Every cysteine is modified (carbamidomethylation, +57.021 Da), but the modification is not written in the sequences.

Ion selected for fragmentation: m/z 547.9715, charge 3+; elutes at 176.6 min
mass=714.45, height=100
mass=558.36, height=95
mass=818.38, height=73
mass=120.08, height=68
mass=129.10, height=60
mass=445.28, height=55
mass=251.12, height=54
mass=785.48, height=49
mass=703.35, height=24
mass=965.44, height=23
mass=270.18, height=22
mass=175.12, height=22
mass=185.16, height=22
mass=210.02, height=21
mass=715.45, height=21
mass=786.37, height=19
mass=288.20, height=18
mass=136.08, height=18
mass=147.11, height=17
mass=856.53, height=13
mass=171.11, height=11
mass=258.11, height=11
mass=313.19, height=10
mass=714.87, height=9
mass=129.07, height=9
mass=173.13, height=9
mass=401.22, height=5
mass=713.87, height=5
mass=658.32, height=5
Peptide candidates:
- IGVMGAEQAAGVLAQVK | almost certain
Modified residues: none
Molecular formula: C71H124N20O22S
Precursor error: +0.4 ppm
Matched intensity: 55%
Bond coverage: 10 of 16
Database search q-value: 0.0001
Source protein: Methylcrotonyl-CoA carboxylase biotin-containing subunit beta (mccB, Q88FM4)
Position in protein: 442-458
Species: Pseudomonas putida
Neutral mass: 1640.893 Da
Annotated peaks:
| m/z | ion |
|---|---|
| 714.45 | y7 |
| 558.36 | y5 |
| 129.10 | y1-H2O |
| 445.28 | y4 |
| 785.48 | y8 |
| 270.18 | b3 |
| 786.37 | b8 |
| 147.11 | y1 |
| 856.53 | y9 |
| 171.11 | b2 |
| 258.11 | EQ internal |
| 313.19 | LAQ internal |
| 129.07 | GA internal |
| 401.22 | b4 |
| 658.32 | b7 |

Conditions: Source organism: Pseudomonas putida KT2440. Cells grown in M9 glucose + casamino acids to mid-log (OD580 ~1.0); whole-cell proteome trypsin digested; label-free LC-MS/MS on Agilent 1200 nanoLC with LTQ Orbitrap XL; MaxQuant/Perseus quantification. Recorded for this sample: strain: PaW85 (KT2440 isogenic); material: whole cells; genotype: rluA deletion; medium: M9 glucose + casamino acids; time: mid-log phase. The sample was digested using trypsin. Note that the instrument was LTQ Orbitrap XL.